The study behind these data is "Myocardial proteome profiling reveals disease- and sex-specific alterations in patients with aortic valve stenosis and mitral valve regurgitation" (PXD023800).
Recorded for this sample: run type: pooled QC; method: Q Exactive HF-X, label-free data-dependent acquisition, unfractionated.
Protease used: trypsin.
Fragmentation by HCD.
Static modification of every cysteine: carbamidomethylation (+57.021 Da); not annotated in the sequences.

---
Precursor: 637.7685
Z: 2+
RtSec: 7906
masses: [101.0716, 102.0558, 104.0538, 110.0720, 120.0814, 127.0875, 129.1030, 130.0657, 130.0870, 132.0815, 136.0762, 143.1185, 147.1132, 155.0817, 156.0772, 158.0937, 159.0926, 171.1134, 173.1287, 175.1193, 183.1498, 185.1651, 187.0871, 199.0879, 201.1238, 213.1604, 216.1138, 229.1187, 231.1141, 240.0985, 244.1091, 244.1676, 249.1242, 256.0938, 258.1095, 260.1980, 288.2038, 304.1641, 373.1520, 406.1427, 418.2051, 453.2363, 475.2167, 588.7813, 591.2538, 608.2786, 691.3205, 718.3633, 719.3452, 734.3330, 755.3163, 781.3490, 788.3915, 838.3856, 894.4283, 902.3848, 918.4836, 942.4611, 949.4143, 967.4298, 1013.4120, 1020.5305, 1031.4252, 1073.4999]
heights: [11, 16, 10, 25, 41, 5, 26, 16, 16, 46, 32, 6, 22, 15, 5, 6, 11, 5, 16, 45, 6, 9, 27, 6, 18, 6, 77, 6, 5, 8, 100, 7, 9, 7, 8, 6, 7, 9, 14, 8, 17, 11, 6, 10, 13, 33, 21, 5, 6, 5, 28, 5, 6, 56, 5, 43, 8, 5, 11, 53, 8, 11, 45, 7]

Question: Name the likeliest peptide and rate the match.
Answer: GWEFM(+15.99)W(+3.99)NER
Conf.: very likely

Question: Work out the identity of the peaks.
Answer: 175.1193 y1, 304.1641 y2, 418.2051 y3, 608.2786 y4, 755.3163 y5, 902.3848 y6, 1031.4252 y7, 244.1091 b2, 373.1520 b3, 158.0937 y1-NH3, 591.2538 y4-NH3, 691.3205 y5-CH4SO, 838.3856 y6-CH4SO, 967.4298 y7-CH4SO, 1013.4120 y7-H2O, 216.1138 a2, 102.0558 Imm-E, 104.0538 Imm-M, 120.0814 Imm-F, 159.0926 Imm-W

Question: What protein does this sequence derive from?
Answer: Creatine kinase S-type, mitochondrial (CKMT2, P17540), residues 302 to 310 (other genes whose proteins hold it: 1).

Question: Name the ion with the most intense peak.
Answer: The peak at m/z 244.1091 is b2: the first 2 residues (GW), charge 1+.